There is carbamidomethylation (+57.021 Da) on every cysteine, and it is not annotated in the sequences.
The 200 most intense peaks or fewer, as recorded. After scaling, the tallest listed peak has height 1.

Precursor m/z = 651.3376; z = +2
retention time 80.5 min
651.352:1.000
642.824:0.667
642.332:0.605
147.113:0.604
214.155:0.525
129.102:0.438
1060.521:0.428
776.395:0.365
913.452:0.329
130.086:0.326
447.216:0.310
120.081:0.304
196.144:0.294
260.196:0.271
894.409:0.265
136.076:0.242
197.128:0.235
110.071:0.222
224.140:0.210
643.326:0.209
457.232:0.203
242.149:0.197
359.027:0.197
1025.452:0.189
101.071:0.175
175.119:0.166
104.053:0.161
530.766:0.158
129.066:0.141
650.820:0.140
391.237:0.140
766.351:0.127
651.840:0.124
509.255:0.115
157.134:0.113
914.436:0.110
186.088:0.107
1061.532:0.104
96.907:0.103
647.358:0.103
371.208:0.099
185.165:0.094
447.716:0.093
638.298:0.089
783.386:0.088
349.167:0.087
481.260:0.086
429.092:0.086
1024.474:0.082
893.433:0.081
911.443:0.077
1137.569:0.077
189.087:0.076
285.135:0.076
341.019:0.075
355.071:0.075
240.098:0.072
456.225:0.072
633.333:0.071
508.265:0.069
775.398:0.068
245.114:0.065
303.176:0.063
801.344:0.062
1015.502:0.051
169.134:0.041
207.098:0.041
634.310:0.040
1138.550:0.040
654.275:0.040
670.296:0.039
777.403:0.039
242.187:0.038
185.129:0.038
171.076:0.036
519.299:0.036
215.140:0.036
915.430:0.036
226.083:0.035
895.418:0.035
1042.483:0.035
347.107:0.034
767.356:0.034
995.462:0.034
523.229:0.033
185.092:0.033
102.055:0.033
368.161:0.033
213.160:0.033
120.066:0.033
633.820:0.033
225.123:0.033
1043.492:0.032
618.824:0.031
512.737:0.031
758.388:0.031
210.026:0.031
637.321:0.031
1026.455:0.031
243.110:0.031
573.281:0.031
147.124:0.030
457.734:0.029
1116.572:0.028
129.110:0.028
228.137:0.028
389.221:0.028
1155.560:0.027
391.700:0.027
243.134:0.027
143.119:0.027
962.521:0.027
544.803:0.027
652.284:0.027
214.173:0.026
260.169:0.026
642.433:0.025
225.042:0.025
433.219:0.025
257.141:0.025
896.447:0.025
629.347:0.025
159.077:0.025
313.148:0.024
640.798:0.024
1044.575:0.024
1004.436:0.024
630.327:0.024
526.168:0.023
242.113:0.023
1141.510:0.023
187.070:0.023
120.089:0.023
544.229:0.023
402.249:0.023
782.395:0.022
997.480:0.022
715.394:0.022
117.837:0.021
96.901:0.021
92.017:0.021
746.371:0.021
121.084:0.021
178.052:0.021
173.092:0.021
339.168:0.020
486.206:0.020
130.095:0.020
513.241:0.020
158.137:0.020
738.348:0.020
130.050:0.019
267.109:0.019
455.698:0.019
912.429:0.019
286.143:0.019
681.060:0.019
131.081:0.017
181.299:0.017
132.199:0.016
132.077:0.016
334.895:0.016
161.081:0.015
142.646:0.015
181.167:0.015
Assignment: QIFHEQQMLK (confidence 0.99)
Modifications: none
Formula: C58H92N16O16S
Precursor mass error: +0.7 ppm
Explained intensity: 61%
Source protein: Phycobilisome rod-core linker polypeptide CpcG (NIES30_02950, A0A1U7JB82)
Location: 57-66
Order not shown by the fragments: Q1-I2
Peak identities: {"642.824": "prec-NH3 2+", "642.332": "prec-H2O 2+", "147.113": "y(1)", "214.155": "a(2)", "129.102": "y(1)-H2O", "1060.521": "y(8)", "776.395": "y(6)", "913.452": "y(7)", "130.086": "y(1)-NH3", "447.216": "b(7)-H2O 2+", "120.081": "imm(F)", "260.196": "y(2)", "894.409": "b(7)-NH3", "110.071": "imm(H)", "224.140": "b(2)-H2O", "643.326": "prec-NH3 2+ iso1", "457.232": "y(7) 2+", "242.149": "b(2)", "1025.452": "b(8)-NH3", "101.071": "a(1)", "104.053": "imm(M)", "530.766": "y(8) 2+", "391.237": "y(3)", "766.351": "b(6)-NH3", "509.255": "b(4)-NH3", "1061.532": "y(8) iso1", "647.358": "y(5)", "371.208": "b(3)-H2O", "447.716": "b(7)-H2O 2+ iso1", "638.298": "b(5)-NH3", "783.386": "b(6)", "1024.474": "b(8)-H2O", "893.433": "b(7)-H2O", "911.443": "b(7)", "1137.569": "b(9)-H2O", "285.135": "FH internal", "456.225": "b(7) 2+", "508.265": "b(4)-H2O", "1138.550": "b(9)-NH3", "777.403": "y(6) iso1", "242.187": "y(2)-H2O", "519.299": "y(4)", "895.418": "b(7)-NH3 iso1", "1042.483": "b(8)", "767.356": "b(6)-NH3 iso1", "523.229": "HEQQ internal", "102.055": "imm(E)", "225.123": "b(2)-NH3", "1043.492": "b(8) iso1", "512.737": "b(8)-H2O 2+", "758.388": "y(6)-H2O", "637.321": "b(5)-H2O", "1026.455": "b(8)-NH3 iso1", "457.734": "y(7) 2+ iso1", "389.221": "b(3)", "1155.560": "b(9)", "257.141": "FH-CO internal", "630.327": "y(5)-NH3", "121.084": "imm(F) iso1", "513.241": "b(8)-H2O 2+ iso1", "267.109": "HE internal"}

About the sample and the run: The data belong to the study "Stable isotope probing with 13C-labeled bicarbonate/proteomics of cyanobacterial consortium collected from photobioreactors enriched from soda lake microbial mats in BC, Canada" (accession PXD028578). Taxonomy: Phormidium sp. OSCR. Experimental condition: material: cell pellet; treatment: 13C-bicarbonate (2% 13C); setting: stirred photobioreactor, 16:8 h light:dark. Cleaved with trypsin. Instrument: Q Exactive, HCD.